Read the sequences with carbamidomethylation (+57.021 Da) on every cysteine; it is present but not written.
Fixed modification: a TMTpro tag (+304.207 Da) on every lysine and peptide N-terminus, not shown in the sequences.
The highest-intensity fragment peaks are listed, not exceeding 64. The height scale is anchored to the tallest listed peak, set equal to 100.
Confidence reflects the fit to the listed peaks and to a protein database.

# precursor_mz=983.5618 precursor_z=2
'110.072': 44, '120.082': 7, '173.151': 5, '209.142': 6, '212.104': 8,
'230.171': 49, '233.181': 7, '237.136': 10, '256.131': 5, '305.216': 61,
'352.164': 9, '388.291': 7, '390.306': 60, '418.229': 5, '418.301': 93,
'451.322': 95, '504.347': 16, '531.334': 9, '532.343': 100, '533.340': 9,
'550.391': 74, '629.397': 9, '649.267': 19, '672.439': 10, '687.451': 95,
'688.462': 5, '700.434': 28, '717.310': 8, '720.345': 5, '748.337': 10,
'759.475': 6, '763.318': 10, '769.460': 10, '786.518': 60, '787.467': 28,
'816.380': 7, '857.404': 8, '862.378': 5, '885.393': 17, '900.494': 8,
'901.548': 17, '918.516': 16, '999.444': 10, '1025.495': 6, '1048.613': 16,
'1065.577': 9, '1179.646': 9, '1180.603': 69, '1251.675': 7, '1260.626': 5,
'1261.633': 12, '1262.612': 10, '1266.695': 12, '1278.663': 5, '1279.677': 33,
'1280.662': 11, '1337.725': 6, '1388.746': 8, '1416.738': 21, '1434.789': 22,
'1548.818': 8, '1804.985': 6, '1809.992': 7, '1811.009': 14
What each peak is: H immonium (110.072), F immonium (120.082), int VH-CO (209.142), int NP (212.104), int VH (237.136), int PAS (256.131), cleaved tag (305.216), int DVH (352.164), a1 (390.306), b1 (418.301), y1 (451.322), a2 (504.347), b2 (532.343), y2 (550.391), b3 (629.397), int PASMFD (649.267), a4 (672.439), y3 (687.451), b4 (700.434), a5 (759.475), b5-H2O (769.460), y4 (786.518), b5 (787.467), b6-H2O (900.494), y5 (901.548), b6 (918.516), y6 (1048.613), b7 (1065.577), y7 (1179.646), b8 (1180.603), a9 (1251.675), y8 (1266.695), b9 (1279.677), y9 (1337.725), a10 (1388.746), b10 (1416.738), y10 (1434.789), y11 (1548.818)
Hits:
1. INPASMFDVHVK - 0.99
Mods: only the fixed ones | Molecular formula: C77[13C]14H146N18[15N]4O23S | Intensity explained: 81% | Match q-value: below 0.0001 | Taxon: Mus musculus | Measured neutral mass: 1965.109 Da | Residues the ladder does not order: none

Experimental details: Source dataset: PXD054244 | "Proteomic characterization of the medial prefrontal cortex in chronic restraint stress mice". Organism(s): Mus musculus. Conditions of this sample: material: medial prefrontal cortex. Digestion of the proteins employed trypsin. Acquisition instrument: Orbitrap Fusion Lumos.